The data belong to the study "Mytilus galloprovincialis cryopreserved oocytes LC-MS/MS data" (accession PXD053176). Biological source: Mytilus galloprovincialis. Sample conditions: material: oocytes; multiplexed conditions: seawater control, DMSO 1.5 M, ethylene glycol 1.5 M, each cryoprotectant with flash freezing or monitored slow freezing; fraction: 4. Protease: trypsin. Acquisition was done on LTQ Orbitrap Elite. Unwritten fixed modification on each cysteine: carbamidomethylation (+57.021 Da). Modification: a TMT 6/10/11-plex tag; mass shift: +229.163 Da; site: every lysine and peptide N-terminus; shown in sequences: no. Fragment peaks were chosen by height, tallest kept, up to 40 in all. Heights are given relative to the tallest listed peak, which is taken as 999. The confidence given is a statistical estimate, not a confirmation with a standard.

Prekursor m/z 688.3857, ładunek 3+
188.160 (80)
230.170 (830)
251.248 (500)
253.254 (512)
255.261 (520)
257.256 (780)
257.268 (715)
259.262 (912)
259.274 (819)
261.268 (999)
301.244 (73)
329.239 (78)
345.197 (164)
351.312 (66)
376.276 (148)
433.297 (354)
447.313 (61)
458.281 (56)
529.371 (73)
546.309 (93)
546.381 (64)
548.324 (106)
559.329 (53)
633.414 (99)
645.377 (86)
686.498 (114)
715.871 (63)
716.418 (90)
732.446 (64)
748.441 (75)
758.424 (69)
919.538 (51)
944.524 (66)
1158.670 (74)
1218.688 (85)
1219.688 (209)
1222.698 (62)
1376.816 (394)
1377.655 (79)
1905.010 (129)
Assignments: 376.276 (y1 +K); 433.297 (y2 +G); 546.381 (y3 +L); 633.414 (y4 +S); 748.441 (y5 +D); 1377.655 (y10); 329.239 (b1 +V); 686.498 (b2 +K); 715.871 (b8++); 301.244 (a1); 230.170 (intact tag)
Peptide call: VKPENCEDSLGK
Estimated probability: 0.90
PTMs: only the fixed ones
Monoisotopic mass: 2062.1337 Da
Error: +0.7 ppm
Share of listed intensity explained: 20%
Bonds covered: 7 of 11
Measured neutral mass: 2062.135 Da
Order not fixed by the main ion series: P3-E7